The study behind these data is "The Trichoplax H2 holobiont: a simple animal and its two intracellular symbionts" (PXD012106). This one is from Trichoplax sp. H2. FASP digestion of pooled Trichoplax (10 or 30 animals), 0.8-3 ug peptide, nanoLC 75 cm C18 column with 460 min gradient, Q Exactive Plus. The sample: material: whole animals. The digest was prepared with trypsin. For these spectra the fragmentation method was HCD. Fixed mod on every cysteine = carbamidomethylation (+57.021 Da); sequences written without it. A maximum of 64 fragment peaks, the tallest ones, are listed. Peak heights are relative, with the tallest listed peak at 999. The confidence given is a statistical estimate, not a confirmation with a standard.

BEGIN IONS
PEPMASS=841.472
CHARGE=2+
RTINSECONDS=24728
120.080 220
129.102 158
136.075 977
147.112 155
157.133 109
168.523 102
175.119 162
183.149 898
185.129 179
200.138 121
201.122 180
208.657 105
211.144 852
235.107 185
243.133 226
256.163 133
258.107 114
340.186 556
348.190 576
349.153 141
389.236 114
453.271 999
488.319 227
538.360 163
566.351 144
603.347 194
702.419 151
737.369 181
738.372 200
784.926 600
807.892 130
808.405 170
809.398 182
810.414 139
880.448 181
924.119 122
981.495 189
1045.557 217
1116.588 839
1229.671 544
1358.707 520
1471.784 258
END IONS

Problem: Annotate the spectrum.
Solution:
y1 +R 175.119
y4 +SIL 488.319
y5 +D 603.347
y6 +V 702.419
y9 +DEV 1045.557
y10 +A 1116.588
y11 +L 1229.671
y12 +E 1358.707
y13 +L 1471.784
y14^2 +P 784.926
b2 +LP 211.144
b4 +LE 453.271
b5 +L 566.351
a2 183.149
a5 538.360
int. LA-28 157.133
int. LA 185.129
int. SI 201.122
int. LE 243.133
int. PLE 340.186

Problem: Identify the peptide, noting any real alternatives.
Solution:
1. LPLELADEVVDSILR 99%